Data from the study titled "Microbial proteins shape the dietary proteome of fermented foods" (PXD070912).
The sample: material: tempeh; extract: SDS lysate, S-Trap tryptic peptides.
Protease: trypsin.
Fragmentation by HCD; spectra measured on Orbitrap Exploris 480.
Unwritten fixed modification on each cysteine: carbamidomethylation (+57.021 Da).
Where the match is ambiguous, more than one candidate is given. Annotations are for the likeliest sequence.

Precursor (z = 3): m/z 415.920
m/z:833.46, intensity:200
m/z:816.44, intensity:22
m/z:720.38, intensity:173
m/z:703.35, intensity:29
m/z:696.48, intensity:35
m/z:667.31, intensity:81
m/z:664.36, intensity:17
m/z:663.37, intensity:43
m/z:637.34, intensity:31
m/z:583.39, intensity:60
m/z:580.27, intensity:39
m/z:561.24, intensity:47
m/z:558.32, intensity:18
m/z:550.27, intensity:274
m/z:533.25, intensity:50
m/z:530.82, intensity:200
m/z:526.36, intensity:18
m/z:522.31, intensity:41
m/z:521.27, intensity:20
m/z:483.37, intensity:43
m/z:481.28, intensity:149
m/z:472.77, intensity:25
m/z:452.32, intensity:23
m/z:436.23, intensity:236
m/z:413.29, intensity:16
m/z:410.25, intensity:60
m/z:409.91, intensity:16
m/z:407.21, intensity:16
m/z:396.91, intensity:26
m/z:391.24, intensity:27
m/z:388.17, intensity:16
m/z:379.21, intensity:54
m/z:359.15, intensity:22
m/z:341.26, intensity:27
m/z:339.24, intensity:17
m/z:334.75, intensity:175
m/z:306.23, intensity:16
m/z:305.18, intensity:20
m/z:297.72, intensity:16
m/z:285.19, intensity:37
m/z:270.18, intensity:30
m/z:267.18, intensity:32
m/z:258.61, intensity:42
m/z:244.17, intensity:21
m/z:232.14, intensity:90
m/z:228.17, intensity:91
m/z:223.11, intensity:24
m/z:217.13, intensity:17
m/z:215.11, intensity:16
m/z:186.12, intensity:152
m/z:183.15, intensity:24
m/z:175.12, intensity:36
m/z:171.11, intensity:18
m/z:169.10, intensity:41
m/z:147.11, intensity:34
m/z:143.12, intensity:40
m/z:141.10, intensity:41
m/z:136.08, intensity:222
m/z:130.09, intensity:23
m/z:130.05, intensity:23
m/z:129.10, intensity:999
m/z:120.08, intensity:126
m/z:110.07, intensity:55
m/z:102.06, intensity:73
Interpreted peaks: 120.08: F immonium; 143.12: int(IG-CO); 169.10: b2-NH3+; 171.11: int(IG); 175.12: y1+; 186.12: b2+; 215.11: y2-NH3+; 228.17: int(KV); 232.14: y2+; 267.18: b3-H2O+; 285.19: b3+; 341.26: int(VKI); 379.21: y3+; 396.91: y11+++; 409.91: parent-H2O+++; 410.25: parent-NH3+++; 413.29: b4+; 436.23: y4+; 472.77: y9-NH3++; 481.28: y9++; 522.31: y10-NH3++; 530.82: y10++; 533.25: y5-NH3+; 550.27: y5+; 583.39: b6+; 696.48: b7+; 703.35: y7-NH3+; 720.38: y7+; 816.44: y8-NH3+; 833.46: y8+
Peptide matches:
  GKVKIGINGFGR - 99%
Molecular formula: C56H96N18O14 | Bond coverage: 11 of 11 | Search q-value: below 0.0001 | Precursor neutral mass: 1244.738 Da